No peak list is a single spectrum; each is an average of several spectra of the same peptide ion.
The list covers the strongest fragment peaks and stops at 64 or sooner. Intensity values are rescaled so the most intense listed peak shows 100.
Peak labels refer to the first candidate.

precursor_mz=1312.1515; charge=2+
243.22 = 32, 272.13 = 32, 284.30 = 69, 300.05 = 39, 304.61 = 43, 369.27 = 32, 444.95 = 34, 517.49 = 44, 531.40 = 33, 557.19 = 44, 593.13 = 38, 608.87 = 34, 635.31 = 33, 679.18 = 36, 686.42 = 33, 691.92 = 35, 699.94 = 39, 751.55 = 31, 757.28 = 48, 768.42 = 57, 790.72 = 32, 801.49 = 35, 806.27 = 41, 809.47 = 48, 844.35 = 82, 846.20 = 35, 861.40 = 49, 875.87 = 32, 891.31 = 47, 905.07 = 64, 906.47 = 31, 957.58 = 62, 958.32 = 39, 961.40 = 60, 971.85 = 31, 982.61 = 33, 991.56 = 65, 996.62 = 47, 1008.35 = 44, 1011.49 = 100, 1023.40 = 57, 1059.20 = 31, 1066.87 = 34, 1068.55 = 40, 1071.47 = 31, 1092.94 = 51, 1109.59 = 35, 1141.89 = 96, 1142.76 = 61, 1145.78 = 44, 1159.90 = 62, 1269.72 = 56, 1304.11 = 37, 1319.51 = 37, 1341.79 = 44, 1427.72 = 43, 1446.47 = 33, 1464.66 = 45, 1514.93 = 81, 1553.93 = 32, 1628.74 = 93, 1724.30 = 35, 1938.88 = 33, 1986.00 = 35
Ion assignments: y7 at 757.28 | y8 +S at 844.35 | y9 +I at 957.58 | y11 +AI at 1141.89 | y12 +Q at 1269.72 | y14 +SA at 1427.72 | y15 +S at 1514.93 | y23 2+ at 1159.90 | b10 at 996.62 | b11 +L at 1109.59 | b16 at 1553.93 | y11 isotope at 1142.76
Proposed peptide: FTGSETSSQALSSAQAIISSNPGLNR (confidence 0.90)
Formula: C109H179N33O42; Bond coverage: 10 of 25; Protein match: Ribosomal RNA large subunit methyltransferase F (rlmF, P75782); Location: 130-155; Protein's organism: Escherichia coli

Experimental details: This sample is of Escherichia coli origin. Which fragmentation method? HCD. The fragment scans are low resolution (about ±0.5 m/z).